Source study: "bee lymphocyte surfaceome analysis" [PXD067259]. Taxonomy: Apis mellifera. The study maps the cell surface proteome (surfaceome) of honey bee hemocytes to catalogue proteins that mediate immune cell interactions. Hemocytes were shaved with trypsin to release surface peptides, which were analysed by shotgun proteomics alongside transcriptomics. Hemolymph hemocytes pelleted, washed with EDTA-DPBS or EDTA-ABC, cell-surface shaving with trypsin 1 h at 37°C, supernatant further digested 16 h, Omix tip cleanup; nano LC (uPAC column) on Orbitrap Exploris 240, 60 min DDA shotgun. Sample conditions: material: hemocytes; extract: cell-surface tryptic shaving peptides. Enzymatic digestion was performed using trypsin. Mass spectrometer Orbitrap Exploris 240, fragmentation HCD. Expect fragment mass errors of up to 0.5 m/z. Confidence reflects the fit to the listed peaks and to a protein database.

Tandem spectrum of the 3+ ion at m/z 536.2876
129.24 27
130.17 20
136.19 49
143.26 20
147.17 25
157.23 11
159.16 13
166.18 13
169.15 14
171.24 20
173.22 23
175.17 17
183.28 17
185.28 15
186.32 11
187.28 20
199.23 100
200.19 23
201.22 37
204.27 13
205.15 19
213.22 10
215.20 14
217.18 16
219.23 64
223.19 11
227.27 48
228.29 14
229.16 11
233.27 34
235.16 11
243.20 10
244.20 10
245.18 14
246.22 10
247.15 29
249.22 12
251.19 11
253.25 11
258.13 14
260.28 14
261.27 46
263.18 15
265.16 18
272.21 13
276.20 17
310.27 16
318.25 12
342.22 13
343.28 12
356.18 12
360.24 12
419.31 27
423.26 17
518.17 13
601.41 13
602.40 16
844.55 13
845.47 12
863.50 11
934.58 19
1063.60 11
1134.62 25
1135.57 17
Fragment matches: y1+ (147.17), y2+ (310.27), y3+ (423.26), y7+ (863.50), y8+ (934.58), y9+ (1063.60), y10+ (1134.62), b2+ (227.27), a2+ (199.23), imm. Y (136.19), y10+ iso1 (1135.57)
Leading candidate: ILFVAEADTSHLYK, 99%
Elemental formula: C75H115N17O22
Explained intensity: 27%
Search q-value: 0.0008
Taxon: Apis mellifera
Observed mass: 1605.841 Da
Peptide ends: one end was not made by the enzyme